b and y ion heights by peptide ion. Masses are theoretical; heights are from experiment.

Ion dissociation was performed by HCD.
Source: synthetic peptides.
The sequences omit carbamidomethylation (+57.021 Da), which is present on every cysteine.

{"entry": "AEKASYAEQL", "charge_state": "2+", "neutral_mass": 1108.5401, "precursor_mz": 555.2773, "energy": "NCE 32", "MZ": [132.102, 201.087, 260.160, 325.661, 329.182, 361.179, 389.203, 400.219, 425.701, 460.240, 487.251, 489.730, 623.304, 650.314, 721.352, 850.394, 909.468, 978.453, 1038.510], "ab": [504, 570, 390, 36, 133, 135, 48, 369, 184, 23, 261, 16, 60, 999, 920, 502, 162, 173, 13], "ann": ["y1", "b2", "y2", "b6^2+", "b3", "b7^2+", "y3", "b4", "b8^2+", "y4", "b5", "b9^2+", "y5", "b6", "b7", "b8", "y8", "b9", "y9"]}

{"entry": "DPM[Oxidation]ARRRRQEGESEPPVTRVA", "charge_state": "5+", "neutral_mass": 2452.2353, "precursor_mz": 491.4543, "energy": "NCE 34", "MZ": [189.123, 213.087, 223.640, 321.700, 345.224, 370.227, 395.212, 438.227, 446.272, 450.235, 457.234, 500.248, 529.259, 545.341, 572.273, 592.315, 604.624, 642.393, 656.836, 739.446, 857.906], "ab": [9, 8, 5, 131, 31, 202, 7, 33, 665, 13, 8, 44, 94, 320, 999, 24, 233, 380, 39, 13, 4], "ann": ["y2", "b2", "y4^2+", "y6^2+", "y3", "y7^2+", "b9^3+", "b10^3+", "y4", "b7^2+", "b11^3+", "b12^3+", "b13^3+", "y5", "b14^3+", "b9^2+", "b15^3+", "y6", "b10^2+", "y7", "b14^2+"]}

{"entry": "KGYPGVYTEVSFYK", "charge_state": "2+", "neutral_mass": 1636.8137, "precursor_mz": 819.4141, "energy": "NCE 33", "MZ": [147.113, 186.124, 310.176, 349.187, 433.724, 446.240, 457.245, 498.245, 503.261, 544.277, 547.779, 591.295, 602.330, 643.345, 645.324, 726.856, 746.361, 765.393, 772.388, 866.441, 873.435, 995.483, 1036.499, 1094.552, 1135.567, 1181.584, 1192.589, 1289.641, 1328.652, 1452.705, 1491.715, 1509.726], "ab": [418, 147, 665, 787, 28, 67, 208, 17, 38, 373, 19, 55, 235, 247, 300, 144, 242, 136, 135, 69, 223, 249, 392, 138, 90, 223, 227, 999, 172, 44, 50, 133], "ann": ["y1", "b2", "y2", "b3", "b8^2+", "b4", "y3", "b9^2+", "b5", "y4", "b10^2+", "b11^2+", "b6", "y5", "y11^2+", "y12^2+", "b13^2+", "b7", "y6", "b8", "y7", "b9", "y8", "b10", "y9", "b11", "y10", "y11", "b12", "y12", "b13", "y13"]}

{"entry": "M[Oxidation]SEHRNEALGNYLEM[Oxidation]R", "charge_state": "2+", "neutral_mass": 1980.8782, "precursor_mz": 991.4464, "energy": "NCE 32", "MZ": [175.119, 322.154, 542.746, 628.278, 709.810, 766.352, 809.891, 830.873, 841.387, 898.409, 917.929, 1082.530, 1660.738], "ab": [856, 744, 196, 310, 245, 193, 999, 225, 167, 196, 179, 357, 216], "ann": ["y1", "y2", "b9^2+", "b11^2+", "b12^2+", "b13^2+", "y13^2+", "b14^2+", "y6", "y7", "y15^2+", "y9", "b14"]}

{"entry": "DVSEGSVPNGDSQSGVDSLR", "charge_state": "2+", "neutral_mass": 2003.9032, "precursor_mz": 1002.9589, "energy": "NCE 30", "MZ": [175.119, 215.103, 302.135, 375.235, 431.177, 488.199, 490.262, 575.231, 646.352, 666.313, 733.384, 948.474, 1120.523, 1234.566, 1331.619, 1574.740], "ab": [46, 71, 21, 145, 23, 27, 25, 52, 27, 137, 63, 162, 51, 50, 999, 16], "ann": ["y1", "b2", "b3", "y3", "b4", "b5", "y4", "b6", "y6", "y13^2+", "y7", "y9", "y11", "y12", "y13", "y16"]}

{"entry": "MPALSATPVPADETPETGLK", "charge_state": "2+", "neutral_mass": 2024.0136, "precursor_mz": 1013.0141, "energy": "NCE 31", "MZ": [147.113, 229.101, 260.197, 300.138, 317.218, 413.222, 418.266, 500.254, 547.309, 571.291, 579.288, 644.361, 672.339, 727.872, 745.409, 769.391, 868.460, 874.452, 947.494, 989.479, 1060.516, 1157.568, 1256.637, 1353.690, 1381.667, 1454.737, 1525.774, 1612.807, 1725.891, 1796.928], "ab": [47, 138, 21, 678, 57, 262, 151, 150, 17, 149, 116, 801, 201, 13, 184, 26, 83, 171, 14, 70, 47, 892, 54, 999, 16, 228, 116, 157, 14, 24], "ann": ["y1", "b2", "y2", "b3", "y3", "b4", "y4", "b5", "y5", "b6", "y11^2+", "y6", "b7", "y14^2+", "y7", "b8", "b9", "y8", "y19^2+", "y9", "y10", "y11", "y12", "y13", "b14", "y14", "y15", "y16", "y17", "y18"]}

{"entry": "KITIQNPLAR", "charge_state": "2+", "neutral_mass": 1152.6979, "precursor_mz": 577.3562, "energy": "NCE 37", "MZ": [175.119, 242.186, 246.156, 343.234, 349.713, 359.240, 456.293, 570.336, 698.394, 811.478, 912.526, 1025.610], "ab": [108, 69, 29, 29, 3, 4, 143, 155, 322, 222, 999, 277], "ann": ["y1", "b2", "y2", "b3", "b6^2+", "y3", "y4", "y5", "y6", "y7", "y8", "y9"]}

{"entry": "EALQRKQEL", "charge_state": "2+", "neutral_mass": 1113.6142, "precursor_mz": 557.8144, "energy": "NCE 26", "MZ": [132.102, 201.087, 261.145, 314.171, 389.203, 401.233, 427.746, 457.775, 492.267, 493.293, 517.298, 598.331, 673.399, 726.426, 801.458, 854.484, 914.542], "ab": [76, 234, 60, 59, 110, 110, 367, 544, 999, 530, 88, 112, 170, 396, 294, 198, 247], "ann": ["y1", "b2", "y2", "b3", "y3", "y6^2+", "b7^2+", "y7^2+", "b8^2+", "y8^2+", "y4", "b5", "y5", "b6", "y6", "b7", "y7"]}

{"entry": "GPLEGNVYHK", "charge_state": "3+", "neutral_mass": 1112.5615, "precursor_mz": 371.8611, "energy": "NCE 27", "MZ": [147.113, 155.081, 268.166, 284.172, 397.208, 423.709, 447.235, 480.251, 546.303, 717.368, 846.410], "ab": [418, 952, 214, 589, 177, 316, 933, 685, 325, 999, 478], "ann": ["y1", "b2", "b3", "y2", "b4", "y7^2+", "y3", "y8^2+", "y4", "y6", "y7"]}

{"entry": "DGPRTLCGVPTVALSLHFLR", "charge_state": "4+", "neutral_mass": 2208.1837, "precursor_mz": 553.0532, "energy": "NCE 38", "MZ": [173.056, 175.119, 286.669, 288.203, 320.674, 343.211, 386.727, 400.690, 418.584, 426.210, 429.200, 435.271, 443.269, 478.787, 527.257, 527.261, 528.322, 572.330, 578.846, 627.372, 640.341, 641.337, 685.414, 772.446, 800.372, 857.393, 885.531, 956.568, 1055.636, 1156.684, 1253.736], "ab": [15, 232, 123, 96, 16, 16, 79, 23, 105, 48, 75, 233, 127, 178, 55, 55, 131, 408, 113, 205, 205, 64, 181, 799, 137, 999, 512, 710, 331, 192, 17], "ann": ["b2", "y1", "y4^2+", "y2", "b6^2+", "y5^2+", "y6^2+", "b7^2+", "y11^3+", "b4", "b8^2+", "y3", "y7^2+", "y8^2+", "b5", "b10^2+", "y9^2+", "y4", "y10^2+", "y11^2+", "b6", "b18^3+", "y5", "y6", "b7", "b8", "y7", "y8", "y9", "y10", "y11"]}